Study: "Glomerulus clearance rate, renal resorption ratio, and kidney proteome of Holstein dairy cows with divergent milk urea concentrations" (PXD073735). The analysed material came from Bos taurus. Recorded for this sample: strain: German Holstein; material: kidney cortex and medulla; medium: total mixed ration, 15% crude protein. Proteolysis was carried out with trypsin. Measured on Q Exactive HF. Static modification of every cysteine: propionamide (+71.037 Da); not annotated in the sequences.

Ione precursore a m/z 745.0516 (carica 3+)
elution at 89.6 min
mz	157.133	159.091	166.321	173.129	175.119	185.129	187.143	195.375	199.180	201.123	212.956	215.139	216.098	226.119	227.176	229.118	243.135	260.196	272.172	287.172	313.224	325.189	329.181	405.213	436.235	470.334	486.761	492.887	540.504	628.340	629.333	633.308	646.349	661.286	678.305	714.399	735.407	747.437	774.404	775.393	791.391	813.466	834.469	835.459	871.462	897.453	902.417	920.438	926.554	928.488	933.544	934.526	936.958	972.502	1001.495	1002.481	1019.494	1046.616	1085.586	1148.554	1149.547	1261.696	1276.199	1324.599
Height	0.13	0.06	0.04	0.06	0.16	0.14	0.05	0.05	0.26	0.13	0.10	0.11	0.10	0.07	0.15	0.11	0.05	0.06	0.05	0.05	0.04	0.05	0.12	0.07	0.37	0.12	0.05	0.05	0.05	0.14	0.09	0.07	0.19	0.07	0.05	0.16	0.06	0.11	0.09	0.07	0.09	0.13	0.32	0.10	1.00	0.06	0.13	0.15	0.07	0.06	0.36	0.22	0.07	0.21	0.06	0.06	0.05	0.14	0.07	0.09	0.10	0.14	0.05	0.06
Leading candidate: QYLSGELEVELTPQGTLAER
Reliability: 99%
Theoretical neutral mass: 2232.1274 Da
Mass error: +2.5 ppm
Share of listed intensity explained: 52%
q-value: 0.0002
Organism: Bos taurus
Order not shown by the fragments: Q1-L3, S4-E6, G15-E19
Peak assignments:
871.462 → y8
436.235 → y8++
972.502 → y9
646.349 → y6
175.119 → y1
920.438 → b8
185.129 → int. LA
628.340 → y6-H2O
201.123 → int. LS
157.133 → int. LA-CO
902.417 → b8-H2O
229.118 → int. EV
215.139 → int. LT
791.391 → b7
774.404 → y7
1148.554 → b10
629.333 → y6-NH3
226.119 → int. PQ
1085.586 → y10
661.286 → b6-NH3
405.213 → b3
1001.495 → b9-H2O
1002.481 → b9-NH3
173.129 → int. LS-CO
1019.494 → b9
243.135 → int. EL
486.761 → y9++
678.305 → b6
187.143 → int. LT-CO